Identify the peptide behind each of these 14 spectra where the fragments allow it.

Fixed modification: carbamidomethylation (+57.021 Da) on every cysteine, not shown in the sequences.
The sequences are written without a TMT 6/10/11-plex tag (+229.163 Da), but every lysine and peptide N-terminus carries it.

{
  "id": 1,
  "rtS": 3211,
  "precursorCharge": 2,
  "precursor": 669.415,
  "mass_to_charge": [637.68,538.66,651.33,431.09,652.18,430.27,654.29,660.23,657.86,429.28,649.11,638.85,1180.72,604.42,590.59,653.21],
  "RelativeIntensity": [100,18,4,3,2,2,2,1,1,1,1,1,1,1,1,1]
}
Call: not identified
Measured neutral mass: 1336.815 Da

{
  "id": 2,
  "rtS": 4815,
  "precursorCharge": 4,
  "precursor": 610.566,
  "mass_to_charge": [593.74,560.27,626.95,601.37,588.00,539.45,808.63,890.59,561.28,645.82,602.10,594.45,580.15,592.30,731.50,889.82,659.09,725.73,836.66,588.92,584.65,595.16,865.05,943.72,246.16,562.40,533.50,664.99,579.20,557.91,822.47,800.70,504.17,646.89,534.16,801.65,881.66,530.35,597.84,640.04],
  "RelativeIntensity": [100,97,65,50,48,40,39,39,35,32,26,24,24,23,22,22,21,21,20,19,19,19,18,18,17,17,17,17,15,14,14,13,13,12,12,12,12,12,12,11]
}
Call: none found
Measured neutral mass: 2438.235 Da

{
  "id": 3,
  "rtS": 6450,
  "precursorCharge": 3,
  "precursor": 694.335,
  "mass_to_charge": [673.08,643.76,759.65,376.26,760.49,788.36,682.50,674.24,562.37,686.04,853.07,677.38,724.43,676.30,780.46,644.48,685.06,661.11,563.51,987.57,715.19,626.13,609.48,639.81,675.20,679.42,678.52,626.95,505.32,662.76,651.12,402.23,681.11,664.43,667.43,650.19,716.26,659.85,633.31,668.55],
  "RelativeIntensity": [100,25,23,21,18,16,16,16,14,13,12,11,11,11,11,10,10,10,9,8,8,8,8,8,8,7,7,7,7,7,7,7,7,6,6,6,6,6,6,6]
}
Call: unassigned
Measured neutral mass: 2079.983 Da

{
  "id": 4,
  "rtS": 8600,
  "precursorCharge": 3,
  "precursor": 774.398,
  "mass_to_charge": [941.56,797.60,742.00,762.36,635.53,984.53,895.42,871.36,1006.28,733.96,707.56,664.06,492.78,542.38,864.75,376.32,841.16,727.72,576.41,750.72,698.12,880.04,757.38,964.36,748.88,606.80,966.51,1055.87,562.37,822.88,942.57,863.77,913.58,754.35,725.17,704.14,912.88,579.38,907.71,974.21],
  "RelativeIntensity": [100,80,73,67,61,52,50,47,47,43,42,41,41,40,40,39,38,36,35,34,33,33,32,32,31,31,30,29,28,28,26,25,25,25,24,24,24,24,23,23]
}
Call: none found
Measured neutral mass: 2320.172 Da

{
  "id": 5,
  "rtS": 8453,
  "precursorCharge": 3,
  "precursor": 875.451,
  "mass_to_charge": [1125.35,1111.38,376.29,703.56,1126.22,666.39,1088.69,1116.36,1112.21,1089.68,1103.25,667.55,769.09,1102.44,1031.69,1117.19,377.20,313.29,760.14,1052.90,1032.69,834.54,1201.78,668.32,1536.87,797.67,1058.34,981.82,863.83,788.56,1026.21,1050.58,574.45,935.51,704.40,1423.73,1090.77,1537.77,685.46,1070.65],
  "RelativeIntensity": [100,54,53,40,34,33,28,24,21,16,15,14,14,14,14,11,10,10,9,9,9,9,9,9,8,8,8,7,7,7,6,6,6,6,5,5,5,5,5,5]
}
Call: no peptide assigned
Measured neutral mass: 2623.331 Da

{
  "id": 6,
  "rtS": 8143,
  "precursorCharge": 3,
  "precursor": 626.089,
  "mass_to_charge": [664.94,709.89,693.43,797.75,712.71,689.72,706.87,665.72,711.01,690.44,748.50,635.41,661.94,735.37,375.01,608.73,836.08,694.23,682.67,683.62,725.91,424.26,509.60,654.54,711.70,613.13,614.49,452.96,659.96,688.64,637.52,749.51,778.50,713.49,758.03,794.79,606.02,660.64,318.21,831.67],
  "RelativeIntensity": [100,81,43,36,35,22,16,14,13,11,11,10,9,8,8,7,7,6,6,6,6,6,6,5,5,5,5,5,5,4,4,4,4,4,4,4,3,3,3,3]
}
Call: no confident match
Measured neutral mass: 1875.245 Da

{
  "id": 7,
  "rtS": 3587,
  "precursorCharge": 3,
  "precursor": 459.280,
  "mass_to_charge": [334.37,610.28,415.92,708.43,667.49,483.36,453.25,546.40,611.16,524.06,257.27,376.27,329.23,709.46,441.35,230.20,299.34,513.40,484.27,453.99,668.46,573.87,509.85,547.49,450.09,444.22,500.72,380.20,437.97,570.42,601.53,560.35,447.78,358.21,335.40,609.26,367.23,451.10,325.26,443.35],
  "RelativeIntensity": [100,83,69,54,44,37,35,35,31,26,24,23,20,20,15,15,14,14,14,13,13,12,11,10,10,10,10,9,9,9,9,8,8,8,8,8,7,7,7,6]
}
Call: VPGPQPGHK picked at isotope +1
P(correct): 0.80
Other possibilities: something else, 0.20
Measured neutral mass: 1374.818 Da (M+1 peak)
Peak annotations:
376.27  y1
513.40  y2
257.27  y2(2+)
570.42  y3
667.49  y4
334.37  y4(2+)
524.06  y8(2+)
329.23  b1
483.36  b3
708.43  b5
325.26  y4-18(2+)
453.25  parent-18(3+)
484.27  b3 isotope
668.46  y4 isotope
709.46  b5 isotope

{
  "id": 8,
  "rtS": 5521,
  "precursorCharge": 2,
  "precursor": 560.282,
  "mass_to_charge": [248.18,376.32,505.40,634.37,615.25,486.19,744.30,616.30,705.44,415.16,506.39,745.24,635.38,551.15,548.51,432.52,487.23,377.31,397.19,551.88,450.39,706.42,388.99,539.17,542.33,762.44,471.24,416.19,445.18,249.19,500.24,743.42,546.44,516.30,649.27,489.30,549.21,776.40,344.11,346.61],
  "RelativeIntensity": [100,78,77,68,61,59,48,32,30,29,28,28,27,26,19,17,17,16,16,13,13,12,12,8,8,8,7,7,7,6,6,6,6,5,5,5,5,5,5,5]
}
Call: unidentified
Measured neutral mass: 1118.549 Da

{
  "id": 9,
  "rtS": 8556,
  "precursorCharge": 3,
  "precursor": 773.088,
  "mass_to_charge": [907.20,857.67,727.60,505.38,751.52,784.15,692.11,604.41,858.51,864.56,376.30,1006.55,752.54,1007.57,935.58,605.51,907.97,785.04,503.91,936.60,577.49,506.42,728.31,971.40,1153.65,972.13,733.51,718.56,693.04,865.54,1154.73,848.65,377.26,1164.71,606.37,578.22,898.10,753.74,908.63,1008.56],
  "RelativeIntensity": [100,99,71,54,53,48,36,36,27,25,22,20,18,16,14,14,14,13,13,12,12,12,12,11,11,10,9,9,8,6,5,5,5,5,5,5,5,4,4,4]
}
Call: AYSEALAAFGNGALFVEK picked at isotope +1
P(correct): 0.90
Other possibilities: none close
Measured neutral mass: 2316.242 Da (M+1 peak)
Peak annotations:
376.30  y1
505.38  y2
604.41  y3
751.52  y4
864.56  y5
1006.55  b8
503.91  b8(2+)
1153.65  b9
577.49  b9(2+)
971.40  b17(2+)
733.51  y4-18
935.58  y6 or b7
377.26  y1 isotope
506.42  y2 isotope
605.51  y3 isotope
752.54  y4 isotope
865.54  y5 isotope
1007.57  b8 isotope
1154.73  b9 isotope

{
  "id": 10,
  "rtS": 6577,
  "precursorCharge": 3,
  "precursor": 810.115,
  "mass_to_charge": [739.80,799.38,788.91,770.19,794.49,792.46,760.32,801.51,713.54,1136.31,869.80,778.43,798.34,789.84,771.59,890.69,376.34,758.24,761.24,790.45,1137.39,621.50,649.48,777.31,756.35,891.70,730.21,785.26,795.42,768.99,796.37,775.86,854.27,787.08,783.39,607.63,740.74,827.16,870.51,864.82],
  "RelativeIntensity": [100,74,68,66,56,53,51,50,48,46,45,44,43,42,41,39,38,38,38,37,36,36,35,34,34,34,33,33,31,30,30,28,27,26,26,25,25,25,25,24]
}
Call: unknown
Measured neutral mass: 2427.323 Da

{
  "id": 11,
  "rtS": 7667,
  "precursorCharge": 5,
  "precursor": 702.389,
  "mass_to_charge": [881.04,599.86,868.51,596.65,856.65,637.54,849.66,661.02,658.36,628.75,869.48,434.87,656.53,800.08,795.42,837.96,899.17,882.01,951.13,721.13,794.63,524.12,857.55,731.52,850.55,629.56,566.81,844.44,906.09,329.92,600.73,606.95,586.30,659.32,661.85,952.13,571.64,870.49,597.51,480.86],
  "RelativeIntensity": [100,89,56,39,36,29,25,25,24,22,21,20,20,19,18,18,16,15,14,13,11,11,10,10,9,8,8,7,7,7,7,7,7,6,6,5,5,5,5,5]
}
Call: KEPTQAVVEEQVLDKEEPLPEEQR
P(correct): 0.90
Other possibilities: none close
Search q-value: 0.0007
Measured neutral mass: 3506.909 Da
Peak annotations:
658.36  y5
329.92  y5(2+)
868.51  y7
434.87  y7(2+)
800.08  y11(2+)
856.65  y12(2+)
571.64  y12(3+)
906.09  y13(2+)
606.95  b7(2+)
656.53  b8(2+)
721.13  b9(2+)
849.66  b11(2+)
899.17  b12(2+)
837.96  b16(3+)
881.04  b17(3+)
951.13  b19(3+)
795.42  b3-18
659.32  y5 isotope
869.48  y7 isotope

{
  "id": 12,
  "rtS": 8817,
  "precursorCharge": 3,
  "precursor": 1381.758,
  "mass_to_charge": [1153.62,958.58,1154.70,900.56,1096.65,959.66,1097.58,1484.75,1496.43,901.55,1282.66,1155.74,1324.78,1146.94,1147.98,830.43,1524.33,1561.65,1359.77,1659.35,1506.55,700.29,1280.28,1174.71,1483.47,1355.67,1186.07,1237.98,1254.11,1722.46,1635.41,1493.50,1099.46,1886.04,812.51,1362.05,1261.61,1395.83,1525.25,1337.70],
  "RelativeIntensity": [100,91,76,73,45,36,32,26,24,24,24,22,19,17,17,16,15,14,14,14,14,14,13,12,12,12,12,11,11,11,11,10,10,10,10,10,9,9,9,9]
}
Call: ATDLSIQPPSADLEVQAVQVDVELLEGPVPEGAGLK
P(correct): 0.90
Other possibilities: none close
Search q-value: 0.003
Measured neutral mass: 4142.252 Da
Peak annotations:
900.56  y7
1096.65  y9
1153.62  y10
1282.66  y11
1395.83  y12
1359.77  y24(2+)
1496.43  y27(2+)
830.43  b6
958.58  b7
1146.94  b20(2+)
1254.11  b22(2+)
1524.33  b27(2+)
812.51  b6-18
901.55  y7 isotope
959.66  b7 isotope
1097.58  y9 isotope
1154.70  y10 isotope

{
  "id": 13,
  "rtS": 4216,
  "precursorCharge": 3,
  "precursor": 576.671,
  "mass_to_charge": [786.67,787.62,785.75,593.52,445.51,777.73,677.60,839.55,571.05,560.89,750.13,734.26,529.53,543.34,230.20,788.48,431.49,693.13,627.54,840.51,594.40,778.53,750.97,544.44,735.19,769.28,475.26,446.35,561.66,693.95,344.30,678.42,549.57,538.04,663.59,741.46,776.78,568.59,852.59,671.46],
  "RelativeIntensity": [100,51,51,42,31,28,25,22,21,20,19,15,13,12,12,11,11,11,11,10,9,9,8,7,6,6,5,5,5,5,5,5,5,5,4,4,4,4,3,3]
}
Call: NMGKPAQPALSR
P(correct): 0.99
Other possibilities: none close
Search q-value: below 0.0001
Measured neutral mass: 1726.991 Da
Peak annotations:
543.34  y5
671.46  y6
839.55  y8
627.54  y10(2+)
693.13  y11(2+)
344.30  b1
475.26  b2
445.51  b4(2+)
529.53  b6(2+)
593.52  b7(2+)
677.60  b9(2+)
734.26  b10(2+)
777.73  b11(2+)
571.05  parent-18(3+)
840.51  y8 isotope

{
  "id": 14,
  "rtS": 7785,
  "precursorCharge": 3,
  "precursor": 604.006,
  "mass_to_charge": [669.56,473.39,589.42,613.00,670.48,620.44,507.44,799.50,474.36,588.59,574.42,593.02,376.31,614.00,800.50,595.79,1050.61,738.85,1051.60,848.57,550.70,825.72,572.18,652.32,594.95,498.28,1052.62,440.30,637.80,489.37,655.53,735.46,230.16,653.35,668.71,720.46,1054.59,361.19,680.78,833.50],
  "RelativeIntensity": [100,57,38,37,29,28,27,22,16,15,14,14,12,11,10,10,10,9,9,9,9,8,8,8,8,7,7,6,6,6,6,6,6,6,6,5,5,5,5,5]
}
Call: M(ox)ELLGCQFIPK
P(correct): 0.90
Other possibilities: none close
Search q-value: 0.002
Measured neutral mass: 1808.996 Da
Peak annotations:
376.31  y1
473.39  y2
613.00  b8(2+)
669.56  b9(2+)
474.36  y2 isotope

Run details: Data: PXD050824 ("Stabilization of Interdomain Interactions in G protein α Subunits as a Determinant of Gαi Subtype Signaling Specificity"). The material is from Homo sapiens. The sample was digested using trypsin. Precursors were fragmented using CID; instrument: Orbitrap Fusion. Low-resolution MS/MS; allow 0.5 m/z on fragment masses.